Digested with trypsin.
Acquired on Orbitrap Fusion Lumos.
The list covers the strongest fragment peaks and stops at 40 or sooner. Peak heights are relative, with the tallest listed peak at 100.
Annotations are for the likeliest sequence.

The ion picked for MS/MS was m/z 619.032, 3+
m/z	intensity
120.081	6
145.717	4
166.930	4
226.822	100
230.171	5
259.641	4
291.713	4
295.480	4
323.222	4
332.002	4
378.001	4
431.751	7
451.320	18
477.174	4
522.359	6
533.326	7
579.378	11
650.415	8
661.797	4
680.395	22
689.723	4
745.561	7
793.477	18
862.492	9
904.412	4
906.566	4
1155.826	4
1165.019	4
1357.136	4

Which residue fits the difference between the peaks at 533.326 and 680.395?
The spacing comes out at 147.069. That corresponds to phenylalanine (F), residue mass 147.068.

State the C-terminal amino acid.
That is lysine (K).

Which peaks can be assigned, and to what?
451.320 = y1, 522.359 = y2, 579.378 = y3, 650.415 = y4, 862.492 = y6, 431.751 = y6²⁺, 533.326 = b2, 680.395 = b3, 793.477 = b4, 906.566 = b5, 120.081 = imm. F

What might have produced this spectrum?
1. (+304.21)-DIFLLSPDAGAK(+304.21) (confidence 99%)

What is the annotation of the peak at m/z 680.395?
The signal at m/z 680.395 is annotated b3: the first 3 residues (DIF), charge 1+.

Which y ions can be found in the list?
y1, y2, y3, y4 and y6.

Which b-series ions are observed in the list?
b2, b3, b4 and b5.